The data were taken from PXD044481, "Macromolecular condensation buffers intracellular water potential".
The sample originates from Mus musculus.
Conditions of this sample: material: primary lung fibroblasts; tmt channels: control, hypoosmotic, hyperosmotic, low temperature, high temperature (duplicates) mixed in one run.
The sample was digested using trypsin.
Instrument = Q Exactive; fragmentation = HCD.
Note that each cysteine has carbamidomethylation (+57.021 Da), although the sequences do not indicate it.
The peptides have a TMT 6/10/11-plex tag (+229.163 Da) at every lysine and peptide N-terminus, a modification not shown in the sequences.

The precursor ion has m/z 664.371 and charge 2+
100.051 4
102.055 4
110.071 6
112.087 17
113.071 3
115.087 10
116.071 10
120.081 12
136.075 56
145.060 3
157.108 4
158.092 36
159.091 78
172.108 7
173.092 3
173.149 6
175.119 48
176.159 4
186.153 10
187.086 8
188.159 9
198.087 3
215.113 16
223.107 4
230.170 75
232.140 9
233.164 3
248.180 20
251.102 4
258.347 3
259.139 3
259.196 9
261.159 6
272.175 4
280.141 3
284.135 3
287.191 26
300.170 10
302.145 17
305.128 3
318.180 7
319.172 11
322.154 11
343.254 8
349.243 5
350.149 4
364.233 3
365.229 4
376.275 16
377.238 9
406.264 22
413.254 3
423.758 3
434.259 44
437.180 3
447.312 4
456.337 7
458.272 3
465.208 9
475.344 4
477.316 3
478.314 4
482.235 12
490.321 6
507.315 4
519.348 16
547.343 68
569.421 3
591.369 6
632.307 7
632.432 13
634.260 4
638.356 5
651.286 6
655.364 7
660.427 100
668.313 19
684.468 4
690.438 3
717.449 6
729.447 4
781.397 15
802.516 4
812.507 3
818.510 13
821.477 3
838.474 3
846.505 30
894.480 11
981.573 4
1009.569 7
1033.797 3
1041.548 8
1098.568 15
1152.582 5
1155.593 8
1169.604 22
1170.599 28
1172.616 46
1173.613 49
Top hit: GFLLWYSGR
Confidence: 99%
Modified residues: only the fixed ones; Monoisotopic mass: 1326.7287 Da; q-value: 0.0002; Protein: Procollagen C-endopeptidase enhancer 1 (Pcolce, Q61398); Location: 140-148
Fragment ions: 112.087: imm. R-17; 120.081: imm. F; 136.075: imm. Y; 145.060: int(SG); 157.108: y1-18; 158.092: y1-17; 159.091: imm. W; 175.119: y1; 215.113: y2-17; 223.107: int(YS-28); 230.170: cleaved tag; 232.140: y2; 233.164: int(FL-28); 251.102: int(YS); 259.196: a1; 261.159: int(FL); 272.175: int(LW-28); 287.191: b1; 300.170: int(LW); 302.145: y3-17; 319.172: y3; 322.154: int(WY-28); 350.149: int(WY); 406.264: a2; 413.254: int(LLW); 434.259: b2; 437.180: int(WYS); 465.208: y4-17; 482.235: y4; 519.348: a3; 547.343: b3; 632.432: a4; 651.286: y5-17; 655.364: prec-18^2; 660.427: b4; 668.313: y5; 781.397: y6; 818.510: a5; 846.505: b5; 894.480: y7; 981.573: a6; 1009.569: b6; 1041.548: y8